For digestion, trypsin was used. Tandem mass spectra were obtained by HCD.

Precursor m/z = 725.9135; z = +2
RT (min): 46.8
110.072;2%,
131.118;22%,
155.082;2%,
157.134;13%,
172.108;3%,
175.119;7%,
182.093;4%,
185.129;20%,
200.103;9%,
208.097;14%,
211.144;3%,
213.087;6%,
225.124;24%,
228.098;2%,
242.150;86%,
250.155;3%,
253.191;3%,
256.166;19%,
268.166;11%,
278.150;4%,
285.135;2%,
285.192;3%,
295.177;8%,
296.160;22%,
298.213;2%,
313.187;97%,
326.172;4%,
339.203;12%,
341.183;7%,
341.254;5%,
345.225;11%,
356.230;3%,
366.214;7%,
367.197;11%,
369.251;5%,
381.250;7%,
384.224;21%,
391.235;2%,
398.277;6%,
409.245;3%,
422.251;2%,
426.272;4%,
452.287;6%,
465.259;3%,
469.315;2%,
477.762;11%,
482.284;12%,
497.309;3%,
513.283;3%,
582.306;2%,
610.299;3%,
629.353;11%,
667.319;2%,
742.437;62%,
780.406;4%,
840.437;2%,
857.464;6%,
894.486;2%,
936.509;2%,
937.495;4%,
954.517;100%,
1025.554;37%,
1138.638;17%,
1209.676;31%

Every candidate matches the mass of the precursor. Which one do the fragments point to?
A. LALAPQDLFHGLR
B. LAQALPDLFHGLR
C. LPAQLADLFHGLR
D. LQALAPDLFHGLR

Select D (LQALAPDLFHGLR).

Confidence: firm, 99%
Assignments: 110.072: immonium H, 157.134: internal-AL-CO, 172.108: internal-QA-CO, 175.119: y1, 185.129: internal-AL, 200.103: internal-QA, 213.087: internal-PD, 225.124: b2-NH3, 242.150: b2, 256.166: internal-ALA, 285.135: internal-FH, 285.192: a3, 295.177: b3-H2O, 296.160: b3-NH3, 313.187: b3, 326.172: internal-PDL, 345.225: y3, 384.224: internal-QALA, 398.277: a4, 409.245: b4-NH3, 426.272: b4, 465.259: y4-NH3, 469.315: a5, 477.762: y8++, 482.284: y4, 497.309: b5, 513.283: y9++, 610.299: internal-PDLFH, 629.353: y5, 667.319: internal-PDLFHG, 742.437: y6, 840.437: y7-NH3, 857.464: y7, 936.509: y8-H2O, 937.495: y8-NH3, 954.517: y8, 1025.554: y9, 1138.638: y10, 1209.676: y11